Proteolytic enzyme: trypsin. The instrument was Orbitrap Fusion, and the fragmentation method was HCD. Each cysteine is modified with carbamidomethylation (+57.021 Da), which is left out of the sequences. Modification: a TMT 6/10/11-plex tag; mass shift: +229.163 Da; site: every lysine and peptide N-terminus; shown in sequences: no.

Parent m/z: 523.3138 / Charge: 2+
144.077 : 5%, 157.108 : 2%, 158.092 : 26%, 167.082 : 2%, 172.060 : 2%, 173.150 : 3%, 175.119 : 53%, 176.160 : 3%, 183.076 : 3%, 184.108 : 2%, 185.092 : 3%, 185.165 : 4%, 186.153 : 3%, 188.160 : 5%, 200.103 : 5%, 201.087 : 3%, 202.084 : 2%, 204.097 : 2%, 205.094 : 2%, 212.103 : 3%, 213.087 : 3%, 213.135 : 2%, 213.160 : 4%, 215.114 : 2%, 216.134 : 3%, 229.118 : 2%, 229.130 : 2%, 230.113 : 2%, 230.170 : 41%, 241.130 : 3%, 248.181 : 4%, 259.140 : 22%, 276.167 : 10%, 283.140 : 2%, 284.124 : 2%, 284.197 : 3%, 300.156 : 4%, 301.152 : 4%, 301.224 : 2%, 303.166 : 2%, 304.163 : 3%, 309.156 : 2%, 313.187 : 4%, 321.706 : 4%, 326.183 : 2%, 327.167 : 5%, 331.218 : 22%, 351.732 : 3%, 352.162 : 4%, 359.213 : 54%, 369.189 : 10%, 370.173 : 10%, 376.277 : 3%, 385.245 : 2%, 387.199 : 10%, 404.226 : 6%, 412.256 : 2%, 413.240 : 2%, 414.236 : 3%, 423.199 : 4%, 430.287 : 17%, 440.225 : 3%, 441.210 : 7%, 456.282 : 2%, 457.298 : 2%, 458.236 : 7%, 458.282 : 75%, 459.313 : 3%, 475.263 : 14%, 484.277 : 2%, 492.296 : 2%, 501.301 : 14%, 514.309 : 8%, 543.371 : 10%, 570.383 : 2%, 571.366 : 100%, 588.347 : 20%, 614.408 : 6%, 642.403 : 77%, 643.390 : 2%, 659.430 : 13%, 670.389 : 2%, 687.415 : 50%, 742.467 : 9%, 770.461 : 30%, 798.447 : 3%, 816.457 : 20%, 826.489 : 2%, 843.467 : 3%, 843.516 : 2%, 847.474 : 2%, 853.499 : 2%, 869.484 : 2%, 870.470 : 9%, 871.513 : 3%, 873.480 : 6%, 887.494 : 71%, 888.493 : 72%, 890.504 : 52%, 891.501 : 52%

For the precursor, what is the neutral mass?
1044.613 Da, i.e. (m/z − 1.00728) × 2.

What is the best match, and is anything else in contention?
EVLAQTR
Confidence: 99%

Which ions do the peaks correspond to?
175.12 y1
276.17 y2
404.23 y3
475.26 y4
588.35 y5
687.42 y6
359.21 b1
458.28 b2
571.37 b3
642.40 b4
770.46 b5
871.51 b6
157.11 y1-H2O
158.09 y1-NH3
259.14 y2-NH3
387.20 y3-NH3
458.24 y4-NH3
229.13 y4-H2O^2
670.39 y6-NH3
853.50 b6-H2O
331.22 a1
430.29 a2
543.37 a3
614.41 a4
742.47 a5
843.52 a6
514.31 precursor-H2O^2
185.17 internal-VL-CO
200.10 internal-AQ
212.10 internal-QT-H2O
213.16 internal-VL
230.11 internal-QT
283.14 internal-AQT-H2O
284.20 internal-VLA
301.15 internal-AQT
313.19 internal-LAQ
412.26 internal-VLAQ
414.24 internal-LAQT
230.17 cleaved tag

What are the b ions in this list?
b1, b2, b3, b4, b5 and b6.